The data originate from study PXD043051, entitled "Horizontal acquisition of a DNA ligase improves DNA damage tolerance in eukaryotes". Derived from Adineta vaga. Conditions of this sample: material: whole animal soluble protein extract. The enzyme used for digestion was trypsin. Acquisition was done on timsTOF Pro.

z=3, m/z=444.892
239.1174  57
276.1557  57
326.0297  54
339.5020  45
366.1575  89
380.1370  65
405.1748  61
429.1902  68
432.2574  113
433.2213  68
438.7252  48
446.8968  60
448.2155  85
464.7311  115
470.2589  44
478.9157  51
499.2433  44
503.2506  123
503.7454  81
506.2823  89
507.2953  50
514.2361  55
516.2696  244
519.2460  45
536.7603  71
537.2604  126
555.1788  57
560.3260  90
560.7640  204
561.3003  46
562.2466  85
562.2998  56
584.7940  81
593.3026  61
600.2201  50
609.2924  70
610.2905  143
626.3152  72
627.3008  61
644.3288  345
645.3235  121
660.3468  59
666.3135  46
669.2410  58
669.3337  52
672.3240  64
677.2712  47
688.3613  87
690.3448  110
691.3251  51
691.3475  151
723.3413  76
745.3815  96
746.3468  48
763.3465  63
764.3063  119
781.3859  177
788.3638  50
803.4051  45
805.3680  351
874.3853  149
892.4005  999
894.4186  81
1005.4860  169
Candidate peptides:
1) LVDLSDEEREK 99%
Modifications: none
Elemental formula: C55H93N15O23
Explained intensity: 38%
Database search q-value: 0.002
Protein match: Obg-like ATPase 1 (XAT740_LOCUS48185, A0A816B8P3)
Residues: 269-279
Observed mass: 1331.654 Da
Explained peaks:
239.1174  57 ?
276.1557  57 y2
326.0297  54 ?
339.5020  45 ?
366.1575  89 ?
380.1370  65 ?
405.1748  61 ?
429.1902  68 ?
432.2574  113 y3
433.2213  68 ?
438.7252  48 ?
446.8968  60 ?
448.2155  85 ?
464.7311  115 ?
470.2589  44 ?
478.9157  51 ?
499.2433  44 ?
503.2506  123 y8++
503.7454  81 ?
506.2823  89 ?
507.2953  50 ?
514.2361  55 ?
516.2696  244 ?
519.2460  45 ?
536.7603  71 ?
537.2604  126 ?
555.1788  57 ?
560.3260  90 ?
560.7640  204 y9++
561.3003  46 y4
562.2466  85 ?
562.2998  56 ?
584.7940  81 ?
593.3026  61 ?
600.2201  50 ?
609.2924  70 ?
610.2905  143 y10++
626.3152  72 ?
627.3008  61 ?
644.3288  345 ?
645.3235  121 ?
660.3468  59 ?
666.3135  46 ?
669.2410  58 ?
669.3337  52 ?
672.3240  64 y5-H2O
677.2712  47 ?
688.3613  87 ?
690.3448  110 y5
691.3251  51 ?
691.3475  151 ?
723.3413  76 ?
745.3815  96 ?
746.3468  48 ?
763.3465  63 ?
764.3063  119 ?
781.3859  177 ?
788.3638  50 ?
803.4051  45 ?
805.3680  351 y6
874.3853  149 y7-H2O
892.4005  999 y7
894.4186  81 ?
1005.4860  169 y8